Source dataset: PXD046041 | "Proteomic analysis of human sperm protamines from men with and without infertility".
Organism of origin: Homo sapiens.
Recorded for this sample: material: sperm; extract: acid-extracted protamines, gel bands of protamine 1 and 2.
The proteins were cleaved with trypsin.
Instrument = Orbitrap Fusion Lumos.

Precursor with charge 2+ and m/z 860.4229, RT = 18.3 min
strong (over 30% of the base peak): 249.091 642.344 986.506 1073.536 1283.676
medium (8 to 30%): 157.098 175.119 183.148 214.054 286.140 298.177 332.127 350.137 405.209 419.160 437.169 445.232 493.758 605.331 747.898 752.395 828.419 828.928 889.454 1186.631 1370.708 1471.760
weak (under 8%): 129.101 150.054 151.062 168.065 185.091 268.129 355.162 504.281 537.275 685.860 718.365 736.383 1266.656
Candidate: TM(ox)TSPISPHFTVTER - 0.99
Formula: C74H118N20O25S | Cleavages seen: 12 of 14 | Protein: Acrosin-binding protein (ACRBP, Q8NEB7) | Location: 148-162 | Organism: Homo sapiens | Residues whose order the peaks leave open: T1-M2, T13-E14
Fragment annotation:
| m/z | ion |
|---|---|
| 175.119 | y1 +R |
| 405.209 | y3 +TE |
| 504.281 | y4 +V |
| 605.331 | y5 +T |
| 752.395 | y6 +F |
| 889.454 | y7 +H |
| 445.232 | y7^2 |
| 986.506 | y8 +P |
| 493.758 | y8^2 |
| 1073.536 | y9 +S |
| 537.275 | y9^2 |
| 1186.631 | y10 +I |
| 1283.676 | y11 +P |
| 642.344 | y11^2 |
| 1370.708 | y12 +S |
| 685.860 | y12^2 |
| 1471.760 | y13 +T |
| 736.383 | y13^2 |
| 249.091 | b2 +TM(ox) |
| 350.137 | b3 +T |
| 437.169 | b4 +S |
| 1266.656 | y11-17 |
| 185.091 | b2-64 |
| 286.140 | b3-64 |
| 332.127 | b3-18 |
| 419.160 | b4-18 |
| 828.419 | precursor-64^2 |
| 298.177 | internal SPI |
| 828.928 | precursor-64^2 13C |